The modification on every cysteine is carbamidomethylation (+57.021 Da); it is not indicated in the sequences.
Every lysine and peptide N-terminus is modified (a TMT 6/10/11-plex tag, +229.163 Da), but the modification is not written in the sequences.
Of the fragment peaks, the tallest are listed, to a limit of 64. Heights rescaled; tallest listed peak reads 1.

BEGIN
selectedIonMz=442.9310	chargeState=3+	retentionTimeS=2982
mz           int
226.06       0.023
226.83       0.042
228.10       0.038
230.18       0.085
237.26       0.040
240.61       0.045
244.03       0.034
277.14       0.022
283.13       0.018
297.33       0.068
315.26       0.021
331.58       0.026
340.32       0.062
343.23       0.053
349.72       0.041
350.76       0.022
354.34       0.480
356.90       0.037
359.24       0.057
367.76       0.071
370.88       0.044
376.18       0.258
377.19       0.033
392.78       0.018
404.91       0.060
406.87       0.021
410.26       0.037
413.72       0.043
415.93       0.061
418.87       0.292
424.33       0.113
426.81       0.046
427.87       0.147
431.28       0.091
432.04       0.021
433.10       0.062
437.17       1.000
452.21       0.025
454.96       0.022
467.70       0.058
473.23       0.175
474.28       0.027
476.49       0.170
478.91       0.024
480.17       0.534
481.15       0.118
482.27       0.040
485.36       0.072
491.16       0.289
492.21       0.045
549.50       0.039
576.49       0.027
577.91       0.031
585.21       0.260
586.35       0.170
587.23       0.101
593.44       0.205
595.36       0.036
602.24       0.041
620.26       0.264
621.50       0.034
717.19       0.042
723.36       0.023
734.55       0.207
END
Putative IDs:
1. IHINEDK (99%)
Mods: only the fixed ones
Chemical formula: C53[13C]8H101N13[15N]2O17
Intensity explained: 63%
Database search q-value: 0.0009
Measured neutral mass: 1325.771 Da
Order taken from the database: none
Peak assignments:
* 343.23 = b1
* 354.34 = b4^2
* 376.18 = y1
* 377.19 = y1 13C
* 418.87 = b5^2
* 424.33 = y5^2
* 437.17 = prec-H2O^3
* 452.21 = a2
* 473.23 = y2-H2O
* 476.49 = b6^2
* 480.17 = b2
* 481.15 = b2 13C
* 491.16 = y2
* 492.21 = y2 13C
* 593.44 = b3
* 620.26 = y3
* 734.55 = y4

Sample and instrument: Species in the dataset: Homo sapiens and Mus musculus. The sample: material: hippocampus; tmt channels: Ubqln2 knockout and wild type littermates mixed; method: TMT10-plex SPS-MS3, Orbitrap Fusion; fraction: 6. Proteins were digested with trypsin. Fragmentation was done with CID. Fragment m/z values are accurate only to about 0.5.